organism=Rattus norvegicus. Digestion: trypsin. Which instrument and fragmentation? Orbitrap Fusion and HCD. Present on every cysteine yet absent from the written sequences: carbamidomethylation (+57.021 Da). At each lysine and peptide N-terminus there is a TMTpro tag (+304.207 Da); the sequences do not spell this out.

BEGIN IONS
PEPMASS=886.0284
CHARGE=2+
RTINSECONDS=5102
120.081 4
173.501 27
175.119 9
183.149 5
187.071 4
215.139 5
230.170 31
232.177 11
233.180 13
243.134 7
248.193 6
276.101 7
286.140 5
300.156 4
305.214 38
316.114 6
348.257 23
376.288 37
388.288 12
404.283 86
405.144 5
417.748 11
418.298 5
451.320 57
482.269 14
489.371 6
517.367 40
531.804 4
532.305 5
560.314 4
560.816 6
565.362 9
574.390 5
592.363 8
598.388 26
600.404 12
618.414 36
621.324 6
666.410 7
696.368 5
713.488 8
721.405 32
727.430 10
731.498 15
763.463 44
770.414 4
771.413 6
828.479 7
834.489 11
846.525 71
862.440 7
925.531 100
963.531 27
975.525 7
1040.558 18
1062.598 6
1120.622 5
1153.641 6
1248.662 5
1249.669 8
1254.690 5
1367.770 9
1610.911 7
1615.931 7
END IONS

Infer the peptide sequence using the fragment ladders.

The uncharged mass of the precursor at m/z 886.0284 (2+) is 1770.042 Da.

For the y series, read from the C-terminus and start from water plus a proton (19.018):
y1 451.320: +432.302 = K(+304.21)
y2 598.388: +147.068 = F
y3 727.430: +129.042 = E
y4 828.479: +101.049 = T
y5 925.531: +97.052 = P
y6 1040.558: +115.027 = D
y7 1153.641: +113.083 = L/I
y8 1254.690: +101.049 = T
y9 1367.770: +113.080 = L/I
The last y ion falls 403.28 short of MH+, which corresponds to V with the terminal +304.21

From the N-terminus, the b series, with one proton (1.007) as its origin:
b1 404.283: +403.276 = V with the terminal +304.21
b2 517.367: +113.084 = L/I
b3 618.414: +101.047 = T
b4 731.498: +113.084 = L/I
b5 846.525: +115.027 = D

We match the spectrum to VLTIDPTEFK, calculated mass 1770.042 Da. The steps do not tell L from I, so the letters chosen there are not shown by the ladders.

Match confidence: very high, 99%
Marked peaks: 925.53: y5 | 404.28: b1 | 846.53: b5 | 451.32: y1 | 517.37: b2 | 305.21: intact tag | 376.29: a1 | 618.41: b3 | 598.39: y2 | 1040.56: y6 | 731.50: b4 | 600.40: b3-H2O | 727.43: y3 | 1367.77: y9 | 713.49: b4-H2O | 828.48: y4 | 489.37: a2 | 1153.64: y7 | 1254.69: y8 | 215.14: internal LT | 120.08: Imm-F